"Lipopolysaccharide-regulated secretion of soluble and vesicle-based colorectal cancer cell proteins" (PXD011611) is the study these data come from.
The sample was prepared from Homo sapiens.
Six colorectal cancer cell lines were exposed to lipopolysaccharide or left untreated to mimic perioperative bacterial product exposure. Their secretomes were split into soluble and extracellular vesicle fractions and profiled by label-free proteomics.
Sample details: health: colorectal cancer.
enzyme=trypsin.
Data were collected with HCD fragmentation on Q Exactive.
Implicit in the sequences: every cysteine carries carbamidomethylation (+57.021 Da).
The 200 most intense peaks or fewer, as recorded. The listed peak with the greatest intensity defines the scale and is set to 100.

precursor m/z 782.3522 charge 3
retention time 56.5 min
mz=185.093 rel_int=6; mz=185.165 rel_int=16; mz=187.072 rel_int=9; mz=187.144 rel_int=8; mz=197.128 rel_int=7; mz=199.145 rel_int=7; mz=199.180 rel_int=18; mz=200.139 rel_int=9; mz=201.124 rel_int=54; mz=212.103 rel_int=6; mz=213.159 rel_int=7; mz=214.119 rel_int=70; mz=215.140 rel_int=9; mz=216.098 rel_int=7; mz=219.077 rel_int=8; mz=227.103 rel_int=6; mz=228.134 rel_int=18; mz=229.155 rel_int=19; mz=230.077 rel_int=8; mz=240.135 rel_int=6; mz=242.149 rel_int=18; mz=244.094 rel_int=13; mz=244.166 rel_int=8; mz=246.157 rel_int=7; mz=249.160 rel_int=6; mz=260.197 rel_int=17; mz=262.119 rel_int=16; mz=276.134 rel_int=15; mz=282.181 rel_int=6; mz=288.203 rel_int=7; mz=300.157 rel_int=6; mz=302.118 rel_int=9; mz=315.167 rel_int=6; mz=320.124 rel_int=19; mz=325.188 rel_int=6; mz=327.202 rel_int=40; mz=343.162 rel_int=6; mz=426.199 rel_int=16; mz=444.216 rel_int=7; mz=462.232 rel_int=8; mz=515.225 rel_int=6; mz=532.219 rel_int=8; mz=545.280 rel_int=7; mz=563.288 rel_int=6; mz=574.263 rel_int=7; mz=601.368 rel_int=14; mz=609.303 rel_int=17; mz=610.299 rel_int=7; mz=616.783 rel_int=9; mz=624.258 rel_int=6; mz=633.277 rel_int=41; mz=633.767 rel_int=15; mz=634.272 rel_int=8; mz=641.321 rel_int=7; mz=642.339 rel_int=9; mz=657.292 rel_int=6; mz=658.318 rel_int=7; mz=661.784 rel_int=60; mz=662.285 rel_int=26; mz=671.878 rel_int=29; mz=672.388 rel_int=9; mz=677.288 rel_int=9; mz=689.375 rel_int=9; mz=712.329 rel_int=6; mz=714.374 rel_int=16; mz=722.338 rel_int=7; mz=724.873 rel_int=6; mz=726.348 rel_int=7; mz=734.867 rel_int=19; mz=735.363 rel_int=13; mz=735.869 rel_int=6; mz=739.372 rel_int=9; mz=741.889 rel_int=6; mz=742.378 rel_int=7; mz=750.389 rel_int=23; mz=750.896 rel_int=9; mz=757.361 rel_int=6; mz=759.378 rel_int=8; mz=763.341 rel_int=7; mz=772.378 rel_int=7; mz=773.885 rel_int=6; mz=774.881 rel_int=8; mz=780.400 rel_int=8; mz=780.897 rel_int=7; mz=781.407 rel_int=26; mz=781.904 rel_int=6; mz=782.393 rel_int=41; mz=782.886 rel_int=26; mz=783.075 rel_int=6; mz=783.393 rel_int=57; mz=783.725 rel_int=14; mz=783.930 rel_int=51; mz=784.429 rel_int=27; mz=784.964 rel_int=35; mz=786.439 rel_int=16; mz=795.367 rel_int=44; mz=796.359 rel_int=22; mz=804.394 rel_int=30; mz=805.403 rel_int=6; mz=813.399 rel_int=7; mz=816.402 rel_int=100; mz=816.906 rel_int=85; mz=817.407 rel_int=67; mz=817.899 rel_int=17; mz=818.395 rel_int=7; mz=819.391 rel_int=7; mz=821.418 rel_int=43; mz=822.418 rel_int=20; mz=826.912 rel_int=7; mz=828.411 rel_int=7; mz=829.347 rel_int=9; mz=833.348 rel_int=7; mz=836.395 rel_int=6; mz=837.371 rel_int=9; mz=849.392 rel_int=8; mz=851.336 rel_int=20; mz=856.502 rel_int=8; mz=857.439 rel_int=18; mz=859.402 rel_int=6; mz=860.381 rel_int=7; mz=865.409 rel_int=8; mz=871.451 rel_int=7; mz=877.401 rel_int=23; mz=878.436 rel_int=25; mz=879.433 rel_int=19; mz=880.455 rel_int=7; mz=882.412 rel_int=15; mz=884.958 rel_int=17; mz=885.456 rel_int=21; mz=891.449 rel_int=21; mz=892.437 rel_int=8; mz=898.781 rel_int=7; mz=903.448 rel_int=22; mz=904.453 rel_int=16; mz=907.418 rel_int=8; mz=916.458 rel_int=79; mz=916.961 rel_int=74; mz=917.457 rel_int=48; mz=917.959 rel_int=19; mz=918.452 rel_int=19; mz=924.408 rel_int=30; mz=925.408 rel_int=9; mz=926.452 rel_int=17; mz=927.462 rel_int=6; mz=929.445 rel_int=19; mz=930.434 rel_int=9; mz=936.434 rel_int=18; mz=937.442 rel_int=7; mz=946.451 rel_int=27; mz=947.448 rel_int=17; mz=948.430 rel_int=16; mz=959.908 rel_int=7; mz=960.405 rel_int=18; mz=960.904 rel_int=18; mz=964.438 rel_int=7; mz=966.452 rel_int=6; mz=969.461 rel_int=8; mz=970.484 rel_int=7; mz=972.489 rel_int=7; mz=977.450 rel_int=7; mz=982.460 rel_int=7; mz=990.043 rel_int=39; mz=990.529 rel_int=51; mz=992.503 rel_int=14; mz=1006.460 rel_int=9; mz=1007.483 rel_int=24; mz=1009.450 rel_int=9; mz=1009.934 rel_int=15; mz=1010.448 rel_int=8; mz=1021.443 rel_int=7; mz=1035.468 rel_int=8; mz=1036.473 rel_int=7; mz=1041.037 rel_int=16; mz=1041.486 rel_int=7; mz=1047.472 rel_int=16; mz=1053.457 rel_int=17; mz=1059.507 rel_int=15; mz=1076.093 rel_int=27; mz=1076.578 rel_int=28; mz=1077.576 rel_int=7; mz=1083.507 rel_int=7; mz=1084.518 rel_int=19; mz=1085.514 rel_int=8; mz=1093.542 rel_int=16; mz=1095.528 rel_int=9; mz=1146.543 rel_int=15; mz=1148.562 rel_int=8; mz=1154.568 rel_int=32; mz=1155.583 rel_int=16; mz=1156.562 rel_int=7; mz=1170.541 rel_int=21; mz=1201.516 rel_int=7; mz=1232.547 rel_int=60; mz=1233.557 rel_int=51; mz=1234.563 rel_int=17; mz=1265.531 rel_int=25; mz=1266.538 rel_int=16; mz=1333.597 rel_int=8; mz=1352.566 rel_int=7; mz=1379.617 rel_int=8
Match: VNIVFN(deam)YDM(ox)PEDSDTYLHR (prob. 95%)
Mods: deamidation on N6 and oxidation on M9
Molecular formula: C103H149N25O36S
Intensity explained: 13%
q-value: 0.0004
Taxon: Homo sapiens
Measured neutral mass: 2344.035 Da
Residues the ladder does not order: V1-N2, F5-N6, Y7-D8, P10-E11, T15-R19
Peak identities:
mz,ion
214.119,b2
1232.547,y10
1233.557,y10 iso1
327.202,b3
804.394,y6
891.449,y7
960.904,y15²⁺ iso1
960.405,y15²⁺
1234.563,y10 iso2
948.430,b8-H2O
1009.934,y16²⁺
1146.543,b10-CH4SO
689.375,y5
829.347,y13²⁺
616.783,y10²⁺
1006.460,y8
1379.617,y11
966.452,b8
805.403,y6 iso1